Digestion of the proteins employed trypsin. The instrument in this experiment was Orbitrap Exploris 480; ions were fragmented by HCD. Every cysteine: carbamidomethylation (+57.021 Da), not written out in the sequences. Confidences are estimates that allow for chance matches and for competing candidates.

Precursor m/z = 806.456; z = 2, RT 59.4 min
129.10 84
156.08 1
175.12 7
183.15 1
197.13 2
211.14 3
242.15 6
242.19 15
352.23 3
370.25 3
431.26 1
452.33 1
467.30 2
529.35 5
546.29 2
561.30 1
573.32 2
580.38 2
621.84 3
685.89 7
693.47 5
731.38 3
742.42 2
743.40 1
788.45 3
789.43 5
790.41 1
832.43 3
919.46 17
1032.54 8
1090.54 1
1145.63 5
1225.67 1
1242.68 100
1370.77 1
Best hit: GALKPLISTGQVNSAR
Conf.: 0.90
Next best: none
Mods: none
Share of listed intensity explained: 64%
Cleavages seen: 9 of 15
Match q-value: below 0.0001
Neutral mass: 1610.897 Da
Order taken from the database: G1-L3, G10-Q11, V12-A15
Identified fragments: 1242.68 is y12, 919.46 is y9, 242.19 is internal LK, 1032.54 is y10, 175.12 is y1, 685.89 is y13^2, 242.15 is b3, 693.47 is b7, 1145.63 is y11, 370.25 is b4, 832.43 is y8, 731.38 is y7, 621.84 is y12^2, 352.23 is b4-H2O, 211.14 is internal PL, 580.38 is b6, 467.30 is b5, 546.29 is y5, 573.32 is y11^2, 1225.67 is y12-NH3, 1370.77 is y13, 183.15 is internal PL-CO